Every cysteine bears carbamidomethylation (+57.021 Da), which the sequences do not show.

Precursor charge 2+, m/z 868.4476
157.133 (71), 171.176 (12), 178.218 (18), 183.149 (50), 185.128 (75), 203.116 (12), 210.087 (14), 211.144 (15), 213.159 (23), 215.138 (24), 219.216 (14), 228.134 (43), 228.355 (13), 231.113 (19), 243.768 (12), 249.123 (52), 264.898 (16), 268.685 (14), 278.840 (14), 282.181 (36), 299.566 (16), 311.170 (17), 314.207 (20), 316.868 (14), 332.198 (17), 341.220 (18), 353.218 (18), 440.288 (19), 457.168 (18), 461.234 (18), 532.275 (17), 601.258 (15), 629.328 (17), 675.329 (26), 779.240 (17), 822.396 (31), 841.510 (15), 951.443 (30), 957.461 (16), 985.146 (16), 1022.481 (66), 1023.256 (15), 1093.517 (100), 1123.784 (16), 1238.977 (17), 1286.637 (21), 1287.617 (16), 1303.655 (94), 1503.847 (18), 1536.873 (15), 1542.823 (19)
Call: AIFTPIAAEFE(me)ANEAK - high, 90%
PTMs: methylation on E11 | Elemental formula: C80H122N18O25 | Calculated monoisotopic mass: 1734.8829 Da | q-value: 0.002 | Protein's organism: Flavobacterium johnsoniae | Residues whose order the peaks leave open: A1-I2, P5-I6, N13-K16
Explained peaks: 1093.517: y10; 1303.655: y12; 185.128: b2; 157.133: a2; 1022.481: y9; 249.123: internal FT; 183.149: internal PI-28; 282.181: internal PIA; 822.396: y7; 951.443: y8; 675.329: y6; 1286.637: y12-17; 231.113: internal FT-18; 353.218: internal PIAA; 461.234: y4; 332.198: b3; 629.328: internal PIAAEF; 532.275: y5; 211.144: internal PI

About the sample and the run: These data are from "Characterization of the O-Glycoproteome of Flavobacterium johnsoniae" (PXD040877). Origin (species): Flavobacterium johnsoniae UW101. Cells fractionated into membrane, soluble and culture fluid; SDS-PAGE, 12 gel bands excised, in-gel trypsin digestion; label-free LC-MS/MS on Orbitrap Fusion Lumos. Conditions of this sample: strain: UW101; extract: SDS-PAGE gel bands, trypsin digest. Proteins were subjected to digestion with trypsin. Mass spectrometer: Orbitrap Fusion Lumos.